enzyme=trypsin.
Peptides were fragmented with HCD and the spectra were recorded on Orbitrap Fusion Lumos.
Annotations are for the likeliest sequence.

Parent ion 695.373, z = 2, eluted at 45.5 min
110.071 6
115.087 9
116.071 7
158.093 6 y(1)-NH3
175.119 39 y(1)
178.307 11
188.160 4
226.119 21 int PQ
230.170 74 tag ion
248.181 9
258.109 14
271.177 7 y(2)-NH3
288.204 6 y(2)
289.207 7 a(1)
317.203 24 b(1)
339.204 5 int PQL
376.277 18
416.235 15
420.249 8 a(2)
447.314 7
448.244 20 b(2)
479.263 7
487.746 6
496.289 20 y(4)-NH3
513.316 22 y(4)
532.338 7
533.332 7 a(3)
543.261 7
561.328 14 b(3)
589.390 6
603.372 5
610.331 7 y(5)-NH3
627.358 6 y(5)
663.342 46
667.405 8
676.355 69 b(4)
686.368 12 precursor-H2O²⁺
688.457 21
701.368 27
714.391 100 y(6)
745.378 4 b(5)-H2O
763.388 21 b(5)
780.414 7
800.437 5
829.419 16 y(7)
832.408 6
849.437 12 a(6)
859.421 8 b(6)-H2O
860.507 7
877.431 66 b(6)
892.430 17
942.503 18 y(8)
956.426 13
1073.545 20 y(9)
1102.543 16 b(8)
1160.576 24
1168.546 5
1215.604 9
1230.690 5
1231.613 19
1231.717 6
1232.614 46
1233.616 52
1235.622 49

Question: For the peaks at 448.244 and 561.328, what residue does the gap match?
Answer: That is a gap of 113.084, so it matches leucine or isoleucine (L/I) (residue mass 113.084).

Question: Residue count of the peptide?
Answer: It has 10 residues.

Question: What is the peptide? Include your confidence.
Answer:
1. [TMT6plex]-SMLDSNPQLR (prob. 99%)